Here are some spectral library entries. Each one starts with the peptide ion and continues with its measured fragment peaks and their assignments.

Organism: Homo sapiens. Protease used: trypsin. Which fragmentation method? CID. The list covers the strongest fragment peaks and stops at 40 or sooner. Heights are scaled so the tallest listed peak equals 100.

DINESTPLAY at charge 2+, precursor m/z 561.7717
70.063 21 P immonium
119.051 15
120.082 30
123.044 37
136.078 95 Y immonium
147.046 22
159.099 19
165.057 81
175.116 12
182.080 86 y1
201.127 100 a2
216.101 15 internal-NE-CO
226.085 12 internal-NE-H2O
244.094 20 internal-NE
253.118 56 y2
343.160 22 b3
383.234 11 internal-TPLA
397.210 16
414.160 14
463.259 67 y4
472.207 34 b4
541.224 17 b5-H2O
547.330 18
559.238 11 b5
564.312 52 y5
624.266 42
642.280 88 b6-H2O
660.291 31 b6
672.423 14
696.318 11
713.333 17
739.332 24 b7-H2O
757.343 18 b7
777.434 19
858.500 19
870.419 28 b8
880.424 29
890.515 16
923.444 12 b9-H2O
941.467 26 b9
Match probability: 0.99